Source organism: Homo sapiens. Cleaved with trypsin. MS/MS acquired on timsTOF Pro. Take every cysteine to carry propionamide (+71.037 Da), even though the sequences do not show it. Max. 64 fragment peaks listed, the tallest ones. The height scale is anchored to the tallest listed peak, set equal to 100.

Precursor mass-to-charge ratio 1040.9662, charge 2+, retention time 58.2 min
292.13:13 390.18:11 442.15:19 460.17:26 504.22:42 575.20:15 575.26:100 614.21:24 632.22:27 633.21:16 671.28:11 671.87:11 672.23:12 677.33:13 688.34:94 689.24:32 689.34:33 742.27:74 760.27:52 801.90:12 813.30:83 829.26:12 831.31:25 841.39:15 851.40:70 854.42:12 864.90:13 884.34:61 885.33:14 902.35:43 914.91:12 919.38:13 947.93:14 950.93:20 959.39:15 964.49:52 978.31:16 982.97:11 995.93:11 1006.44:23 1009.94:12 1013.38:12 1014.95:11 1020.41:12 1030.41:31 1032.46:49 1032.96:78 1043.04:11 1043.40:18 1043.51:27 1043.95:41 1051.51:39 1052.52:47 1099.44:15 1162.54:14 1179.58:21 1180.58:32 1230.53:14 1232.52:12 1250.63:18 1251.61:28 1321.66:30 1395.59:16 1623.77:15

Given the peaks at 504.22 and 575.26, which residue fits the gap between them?
That is a gap of 71.04, so it matches alanine (A) (residue mass 71.04).

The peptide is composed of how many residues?
Length: 21 residues.

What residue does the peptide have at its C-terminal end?
That is tyrosine (Y).

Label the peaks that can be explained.
  575.26 y5
  688.34 y6
  813.30 b10-H2O
  1032.96 p-NH3++ iso1
  742.27 b9-H2O
  851.40 y7
  884.34 b11-H2O
  760.27 b9
  964.49 y8
  1032.46 p-NH3++
  1052.52 y9 iso1
  902.35 b11
  504.22 y4
  1051.51 y9
  689.24 b8
  1030.41 b12
  1321.66 y12
  632.22 b7
  460.17 b5
  831.31 b10
  614.21 b7-H2O
  1179.58 y10
  442.15 b5-H2O
  1250.63 y11
  1099.44 b13-H2O
  575.20 b6
  1230.53 b14
  947.93 y19++
  1162.54 y10-NH3
  1013.38 b12-NH3
  914.91 b19++
  390.18 y3

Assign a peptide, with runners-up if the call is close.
{"EGSGEDGGAAAQSLYIANHAY": "99%"}